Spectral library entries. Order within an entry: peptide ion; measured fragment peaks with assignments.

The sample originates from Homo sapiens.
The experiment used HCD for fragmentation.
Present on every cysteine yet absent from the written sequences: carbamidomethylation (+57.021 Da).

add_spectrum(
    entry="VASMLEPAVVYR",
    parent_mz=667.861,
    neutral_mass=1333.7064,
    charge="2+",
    mz=[120.08, 129.10, 136.08, 143.08, 143.12, 159.08, 169.10, 171.11, 175.12, 180.10, 191.09, 209.13, 213.12, 215.14, 217.14, 219.08, 225.12, 229.08, 240.13, 243.11, 243.13, 245.13, 258.15, 268.17, 272.11, 287.14, 290.12, 295.18, 300.12, 313.19, 314.15, 321.16, 332.16, 338.18, 339.24, 343.18, 352.71, 359.03, 367.24, 371.17, 375.21, 379.20, 403.20, 413.22, 428.25, 437.25, 443.20, 457.25, 458.30, 484.26, 514.24, 536.32, 551.79, 607.36, 687.39, 704.41, 726.43, 815.44, 833.45, 924.53, 946.54, 1075.58, 1077.58, 1164.61],
    int=[1, 2, 3, 6, 11, 2, 4, 13, 10, 4, 6, 2, 2, 1, 4, 10, 2, 2, 13, 2, 6, 3, 15, 5, 7, 2, 4, 4, 4, 4, 4, 2, 6, 4, 2, 2, 5, 6, 4, 3, 2, 2, 4, 1, 2, 7, 4, 2, 2, 2, 2, 3, 3, 3, 3, 100, 2, 6, 26, 6, 22, 1, 5, 7],
    label=["", "", "Y immonium", "", "a2+", "internal AS", "internal PA", "b2+", "y1+", "", "internal SM-CO", "", "", "internal LE-CO", "internal ML-CO", "internal SM", "internal LE-H2O", "", "b3-H2O+", "", "internal LE", "internal ML", "b3+", "internal PAV", "internal ASM-H2O", "", "internal ASM", "", "", "", "internal SML-H2O", "y2-NH3+", "internal SML", "y2+", "", "", "y6++", "", "internal PAVV", "", "", "", "internal ASML", "", "", "y3+", "", "", "", "b5-H2O+", "", "y4+", "", "y5+", "y6-NH3+", "y6+", "", "y7-H2O+", "y7+", "", "y8+", "", "y9+", "y10+"]
)
Reliability: 99%

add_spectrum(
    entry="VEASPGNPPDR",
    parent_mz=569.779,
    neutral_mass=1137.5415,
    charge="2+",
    mz=[129.10, 155.08, 159.08, 175.12, 183.11, 201.12, 213.99, 229.12, 269.12, 270.11, 274.01, 284.01, 288.12, 300.16, 316.11, 342.17, 356.16, 359.19, 369.18, 376.69, 387.19, 420.20, 424.22, 446.72, 466.24, 467.23, 484.25, 560.77, 598.29, 637.30, 638.27, 655.31, 735.35, 752.37, 822.39, 839.40, 847.40, 892.43, 910.44, 1021.48, 1039.48],
    int=[4, 1, 5, 13, 3, 46, 1, 65, 10, 4, 4, 9, 3, 19, 1, 5, 3, 3, 6, 31, 10, 6, 1, 3, 3, 3, 49, 2, 4, 1, 2, 13, 3, 100, 1, 27, 1, 4, 81, 3, 8],
    label=["", "internal PG", "internal AS", "y1+", "", "a2+", "", "b2+", "internal PGN", "internal EAS-H2O", "", "", "internal EAS", "b3+", "", "", "internal SPGN", "a4+", "b4-H2O+", "y7++", "b4+", "y8++", "", "y9-H2O++", "y4-H2O+", "y4-NH3+", "y4+", "parent-H2O++", "y5+", "b7-H2O+", "b7-NH3+", "", "y7-NH3+", "", "", "y8+", "", "y9-H2O+", "y9+", "y10-H2O+", "y10+"]
)
Reliability: 99%

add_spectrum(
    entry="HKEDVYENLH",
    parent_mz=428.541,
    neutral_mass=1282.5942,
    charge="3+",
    mz=[110.07, 110.07, 129.10, 136.07, 136.08, 149.05, 156.07, 156.08, 167.06, 187.11, 208.95, 223.61, 225.04, 226.08, 232.62, 244.09, 246.61, 248.15, 255.62, 265.12, 266.16, 269.16, 282.15, 282.64, 291.16, 293.11, 296.15, 305.15, 314.64, 318.92, 324.99, 337.15, 338.16, 341.02, 343.00, 350.18, 359.03, 363.68, 364.18, 372.69, 377.19, 383.20, 395.20, 407.16, 422.54, 422.87, 437.21, 492.22, 494.24, 508.22, 510.23, 512.25, 520.24, 581.30, 591.29, 609.30, 639.28, 658.28, 673.30, 675.31, 677.31, 774.37, 1015.44],
    int=[2, 14, 4, 1, 19, 4, 1, 27, 8, 1, 9, 2, 2, 1, 1, 1, 2, 1, 11, 2, 4, 6, 2, 2, 23, 3, 2, 5, 9, 4, 1, 3, 4, 9, 2, 1, 100, 2, 3, 19, 1, 7, 2, 4, 1, 1, 1, 5, 10, 1, 13, 15, 1, 2, 2, 8, 1, 1, 2, 12, 1, 1, 1],
    label=["", "H immonium", "", "", "Y immonium", "", "", "y1+", "", "", "", "", "", "internal EN-H2O", "", "internal EN", "b4-H2O++", "b2-H2O+", "b4++", "internal YE-CO", "b2+", "y2+", "", "", "", "internal YE", "b5-H2O++", "b5++", "", "", "", "", "y5++", "", "", "", "", "", "", "", "b3-H2O+", "y3+", "b3+", "internal YEN", "parent-H2O+++", "parent-NH3+++", "", "b4-H2O+", "y4-H2O+", "b8++", "b4+", "y4+", "", "a5+", "b5-H2O+", "b5+", "", "y5-NH3+", "", "y5+", "", "", ""]
)
Reliability: 99%

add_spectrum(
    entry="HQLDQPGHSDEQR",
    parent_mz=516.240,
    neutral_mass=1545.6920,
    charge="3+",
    mz=[110.07, 126.09, 136.19, 149.75, 155.09, 160.53, 165.60, 175.12, 192.15, 208.06, 209.07, 210.06, 210.08, 213.99, 225.04, 230.01, 231.02, 232.00, 232.06, 239.09, 255.02, 256.00, 264.98, 266.13, 273.03, 284.01, 301.14, 302.14, 303.18, 306.99, 371.00, 386.18, 389.01, 394.94, 404.02, 422.03, 432.22, 454.20, 454.70, 455.97, 457.03, 463.21, 464.95, 465.96, 466.96, 474.03, 474.59, 494.24, 494.54, 499.04, 504.89, 507.98, 510.57, 518.73, 547.25, 622.30, 634.28, 641.30, 696.82, 771.33, 776.37, 925.41, 1130.42, 1574.99],
    int=[29, 1, 2, 2, 4, 2, 2, 2, 2, 27, 2, 4, 100, 5, 3, 3, 2, 3, 3, 28, 5, 3, 5, 5, 2, 19, 11, 6, 10, 17, 15, 8, 3, 3, 3, 5, 3, 3, 3, 9, 10, 19, 3, 9, 17, 3, 2, 4, 3, 19, 3, 3, 10, 6, 4, 9, 21, 14, 6, 8, 4, 5, 3, 4],
    label=["H immonium", "", "", "", "", "", "", "y1+", "", "", "", "", "", "", "", "", "", "", "", "", "", "", "", "b2+", "", "", "", "", "y2+", "", "", "y6++", "", "", "", "", "y3+", "y8-H2O++", "y8-NH3++", "", "", "y8++", "", "", "", "", "", "b4+", "", "", "", "", "parent-NH3+++", "y9-NH3++", "y4+", "b5+", "y5+", "y11++", "y12-NH3++", "y6+", "b7+", "y8+", "", ""]
)
Reliability: 99%

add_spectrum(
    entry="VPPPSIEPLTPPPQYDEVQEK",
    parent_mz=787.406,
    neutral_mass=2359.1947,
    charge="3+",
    mz=[120.08, 126.05, 129.10, 130.09, 136.08, 141.10, 147.11, 169.13, 195.11, 197.13, 213.09, 226.12, 258.15, 276.15, 284.01, 294.18, 310.18, 313.02, 330.05, 376.15, 379.20, 382.17, 409.23, 420.23, 453.21, 465.20, 492.28, 503.28, 506.13, 524.27, 541.27, 568.27, 588.28, 591.35, 616.27, 616.79, 621.32, 632.33, 656.80, 665.32, 698.31, 716.34, 720.39, 747.35, 768.43, 817.44, 835.46, 850.40, 860.91, 910.42, 914.49, 930.53, 932.51, 957.43, 987.56, 1003.58, 1013.57, 1031.58, 1038.47, 1074.02, 1135.53, 1183.54, 1232.58, 1329.64],
    int=[5, 5, 7, 5, 9, 4, 10, 5, 6, 7, 6, 3, 4, 4, 10, 6, 6, 27, 4, 4, 2, 4, 4, 2, 5, 9, 7, 4, 7, 8, 6, 18, 4, 3, 4, 51, 13, 6, 2, 100, 4, 2, 23, 5, 4, 6, 5, 4, 6, 9, 6, 10, 6, 2, 7, 5, 32, 35, 5, 4, 26, 4, 24, 15],
    label=["", "", "y1-H2O+", "y1-NH3+", "Y immonium", "", "y1+", "a2+", "internal PP", "b2+", "", "internal PQ", "y2-H2O+", "y2+", "", "b3+", "", "", "", "", "internal PPPS", "", "", "internal PPPQ", "", "", "internal PPPSI", "y4+", "", "internal PPSIE", "", "y9++", "", "b6+", "", "y10++", "internal PPPSIE", "y5+", "y11-NH3++", "y11++", "internal PPPQYD", "", "b7+", "y6+", "", "b8+", "", "", "", "y7+", "", "b9+", "", "", "", "a10+", "b10-H2O+", "b10+", "y8+", "y19-NH3++", "y9+", "", "y10+", "y11+"]
)
Reliability: 99%